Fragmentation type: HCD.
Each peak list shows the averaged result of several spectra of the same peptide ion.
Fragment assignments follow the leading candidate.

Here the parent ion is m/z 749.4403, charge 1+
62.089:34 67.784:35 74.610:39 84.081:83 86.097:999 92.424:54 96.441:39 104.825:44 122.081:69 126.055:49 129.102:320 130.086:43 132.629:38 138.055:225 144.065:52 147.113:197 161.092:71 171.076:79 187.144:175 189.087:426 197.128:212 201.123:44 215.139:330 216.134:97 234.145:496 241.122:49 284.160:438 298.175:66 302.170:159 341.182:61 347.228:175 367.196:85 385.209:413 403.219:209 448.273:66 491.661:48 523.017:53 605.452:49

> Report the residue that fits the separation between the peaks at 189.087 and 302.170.
A residue mass of 113.084, that of leucine or isoleucine (L/I), matches the observed gap of 113.083.

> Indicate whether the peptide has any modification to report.
None.

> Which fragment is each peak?
84.081 [K-NH3 immonium] | 86.097 [L/I immonium] | 129.102 [y1-H2O] | 147.113 [y1] | 161.092 [a2] | 187.144 [int TL-CO] | 189.087 [b2] | 197.128 [int TL-H2O] | 201.123 [int LS] | 215.139 [int TL] | 216.134 [y2-H2O] | 234.145 [y2] | 302.170 [b3] | 347.228 [y3] | 385.209 [b4-H2O] | 403.219 [b4] | 448.273 [y4]

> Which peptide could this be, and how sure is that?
{"STLTLSK": 0.99}

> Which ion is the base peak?
At m/z 86.097 the ion is L/I immonium, which denotes the immonium ion of leucine or isoleucine.

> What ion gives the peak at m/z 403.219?
Peak at m/z 403.219, assigned b4: the first 4 residues (STLT), charge 1+.